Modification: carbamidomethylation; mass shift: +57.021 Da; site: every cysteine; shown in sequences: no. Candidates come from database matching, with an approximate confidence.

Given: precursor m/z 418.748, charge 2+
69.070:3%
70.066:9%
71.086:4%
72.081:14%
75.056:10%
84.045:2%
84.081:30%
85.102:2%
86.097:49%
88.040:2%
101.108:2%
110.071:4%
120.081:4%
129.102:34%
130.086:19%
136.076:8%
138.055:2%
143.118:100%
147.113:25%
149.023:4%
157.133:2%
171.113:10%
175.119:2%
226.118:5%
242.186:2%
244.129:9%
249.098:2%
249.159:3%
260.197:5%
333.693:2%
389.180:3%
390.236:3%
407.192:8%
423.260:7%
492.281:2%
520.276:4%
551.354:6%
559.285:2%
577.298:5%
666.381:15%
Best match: GIDKYIK [0.99]
Modifications: none | Formula: C39H65N9O11 | Calculated monoisotopic mass: 835.4804 Da | Bond coverage: 6 of 6 | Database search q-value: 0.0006 | Protein's organism: Tepidimicrobium xylanilyticum | Precursor neutral mass: 835.481 Da | Order not shown by the fragments: none
Matched peaks: Imm-K-NH3 (84.081), Imm-L/I (86.097), Imm-D (88.040), Imm-K (101.108), y1-H2O (129.102), y1-NH3 (130.086), Imm-Y (136.076), a2 (143.118), y1 (147.113), b2 (171.113), y2-H2O (242.186), DK internal (244.129), y2 (260.197), y5++ (333.693), y6++ (390.236), DKY internal (407.192), y3 (423.260), IDKY internal (520.276), y4 (551.354), b5-H2O (559.285), b5 (577.298), y5 (666.381)

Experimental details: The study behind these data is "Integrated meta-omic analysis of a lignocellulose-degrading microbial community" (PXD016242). Conditions of this sample: organism: SEM1b microbial consortium (Ruminiclostridium thermocellum, Coprothermobacter proteolyticus, Methanothermobacter thermautotrophicus and others); material: cells from culture; medium: spruce cellulose medium; time: 23 h. Proteins were digested with trypsin. Instrument used: Q Exactive. Fragmentation used: HCD.